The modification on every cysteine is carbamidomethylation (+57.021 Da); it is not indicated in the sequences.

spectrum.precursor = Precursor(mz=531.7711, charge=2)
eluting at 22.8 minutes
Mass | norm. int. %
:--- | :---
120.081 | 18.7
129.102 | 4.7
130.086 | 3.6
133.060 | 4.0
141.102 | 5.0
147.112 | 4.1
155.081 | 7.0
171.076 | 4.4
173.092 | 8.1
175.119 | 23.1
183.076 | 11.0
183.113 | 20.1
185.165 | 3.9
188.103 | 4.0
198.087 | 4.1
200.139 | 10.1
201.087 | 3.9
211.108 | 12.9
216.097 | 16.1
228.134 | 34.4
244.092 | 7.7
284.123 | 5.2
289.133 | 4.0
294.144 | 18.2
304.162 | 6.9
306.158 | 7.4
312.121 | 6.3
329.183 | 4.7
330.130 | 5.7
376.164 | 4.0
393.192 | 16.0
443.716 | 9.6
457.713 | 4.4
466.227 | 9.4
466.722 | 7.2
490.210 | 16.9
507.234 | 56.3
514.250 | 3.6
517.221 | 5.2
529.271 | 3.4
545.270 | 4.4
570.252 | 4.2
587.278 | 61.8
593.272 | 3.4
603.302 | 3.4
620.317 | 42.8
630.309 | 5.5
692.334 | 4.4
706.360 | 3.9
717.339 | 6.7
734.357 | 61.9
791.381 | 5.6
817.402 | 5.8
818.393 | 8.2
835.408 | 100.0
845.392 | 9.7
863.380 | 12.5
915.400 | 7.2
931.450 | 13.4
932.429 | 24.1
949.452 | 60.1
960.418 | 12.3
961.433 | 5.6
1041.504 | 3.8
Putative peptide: INTNINSMR - 99%
Formula: C42H75N15O15S
Calculated monoisotopic mass: 1061.5288 Da
Error: -1.1 ppm
Explained intensity: 60%
Bond coverage: 8 of 8
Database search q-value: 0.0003
Measured neutral mass: 1061.528 Da
Order not shown by the fragments: none
Fragment assignments:
ion	m/z
y(1)	175.119
int(NT-CO)	188.103
int(NT-H2O)	198.087
a(2)	200.139
b(2)-NH3	211.108
int(NT)	216.097
b(2)	228.134
y(2)-NH3	289.133
y(2)	306.158
b(3)	329.183
y(3)-NH3	376.164
y(3)	393.192
y(8)-H2O(2+)	466.227
y(4)-NH3	490.210
y(4)	507.234
y(5)	620.317
y(6)-NH3	717.339
y(6)	734.357
y(7)-H2O	817.402
y(7)	835.408
y(8)-NH3	932.429
y(8)	949.452

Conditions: Protease: trypsin. Instrument: Q Exactive HF (fragmentation by HCD).